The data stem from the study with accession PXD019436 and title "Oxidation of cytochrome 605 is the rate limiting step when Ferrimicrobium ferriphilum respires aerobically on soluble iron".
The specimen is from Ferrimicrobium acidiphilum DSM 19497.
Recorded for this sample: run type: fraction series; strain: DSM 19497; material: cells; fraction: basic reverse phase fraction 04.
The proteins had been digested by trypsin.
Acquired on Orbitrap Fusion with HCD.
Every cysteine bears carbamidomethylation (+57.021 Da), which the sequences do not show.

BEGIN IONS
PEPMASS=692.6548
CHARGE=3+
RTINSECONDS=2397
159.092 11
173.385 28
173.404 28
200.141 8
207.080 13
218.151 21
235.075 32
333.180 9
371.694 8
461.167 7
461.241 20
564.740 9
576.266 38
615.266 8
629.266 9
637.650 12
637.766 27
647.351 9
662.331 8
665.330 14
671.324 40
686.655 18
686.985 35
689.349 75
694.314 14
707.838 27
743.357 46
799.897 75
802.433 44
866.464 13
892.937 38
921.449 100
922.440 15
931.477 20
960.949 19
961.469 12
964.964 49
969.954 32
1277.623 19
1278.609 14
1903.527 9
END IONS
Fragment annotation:
mz,ion
218.151,y2
333.180,y3
461.241,y4
576.266,y5
689.349,y6
802.433,y7
931.477,y8
707.838,y11^2
743.357,y12^2
799.897,y13^2
892.937,y14^2
921.449,y15^2
964.964,y16^2
235.075,b2
637.766,b10^2
694.314,b11^2
200.141,y2-H2O
564.740,b9-NH3^2
207.080,a2
671.324,precursor-CH4SO^3
686.655,precursor-H2O^3
686.985,precursor-NH3^3
159.092,W immonium
Best candidate: M[Oxidation]SGWLAHW[Dioxidation]QELLDQDAK
Certainty: highly likely
Modifications: oxidation on M1 and dioxidation on W8
Calculated monoisotopic mass: 2074.9418 Da
Mass error: +0.4 ppm
Bond coverage: 13 of 16
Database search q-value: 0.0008
Precursor neutral mass: 2074.943 Da
Stretches of unproven order: H7-Q9, A16-K17